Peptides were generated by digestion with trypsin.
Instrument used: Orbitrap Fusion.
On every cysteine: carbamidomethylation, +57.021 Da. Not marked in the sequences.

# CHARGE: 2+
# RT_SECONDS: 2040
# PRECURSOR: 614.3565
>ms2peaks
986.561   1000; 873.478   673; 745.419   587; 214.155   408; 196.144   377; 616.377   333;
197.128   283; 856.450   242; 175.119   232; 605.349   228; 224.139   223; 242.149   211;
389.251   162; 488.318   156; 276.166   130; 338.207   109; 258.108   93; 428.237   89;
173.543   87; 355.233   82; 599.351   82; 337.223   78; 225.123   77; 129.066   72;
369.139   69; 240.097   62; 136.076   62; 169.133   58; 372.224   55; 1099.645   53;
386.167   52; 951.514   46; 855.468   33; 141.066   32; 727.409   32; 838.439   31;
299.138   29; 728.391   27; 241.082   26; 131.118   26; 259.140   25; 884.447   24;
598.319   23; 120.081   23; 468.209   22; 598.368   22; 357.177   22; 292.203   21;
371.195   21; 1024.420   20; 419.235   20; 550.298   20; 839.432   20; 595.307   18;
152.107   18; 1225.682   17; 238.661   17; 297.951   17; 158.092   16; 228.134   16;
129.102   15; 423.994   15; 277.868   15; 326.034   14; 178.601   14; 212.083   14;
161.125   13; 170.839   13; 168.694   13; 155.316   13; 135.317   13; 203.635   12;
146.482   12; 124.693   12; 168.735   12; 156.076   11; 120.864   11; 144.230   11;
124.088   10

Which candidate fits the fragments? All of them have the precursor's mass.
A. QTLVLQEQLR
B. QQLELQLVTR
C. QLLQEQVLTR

The answer is C.

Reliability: 99%
Fragment assignments: y1-NH3 at 158.092, y1 at 175.119, a2 at 214.155, b2-H2O at 224.139, b2-NH3 at 225.123, internal QV at 228.134, internal QE-H2O at 240.097, b2 at 242.149, internal QE at 258.108, y2-NH3 at 259.140, y2 at 276.166, b3-H2O at 337.223, b3-NH3 at 338.207, b3 at 355.233, internal EQV at 357.177, internal LQE at 371.195, y3-NH3 at 372.224, internal QEQ at 386.167, y3 at 389.251, y7-H2O²⁺ at 428.237, y4 at 488.318, b5-NH3 at 595.307, y5-H2O at 598.368, y5-NH3 at 599.351, precursor-H2O²⁺ at 605.349, y5 at 616.377, y6-H2O at 727.409, y6-NH3 at 728.391, y6 at 745.419, y7-H2O at 855.468, y7-NH3 at 856.450, y7 at 873.478, y8 at 986.561, y9 at 1099.645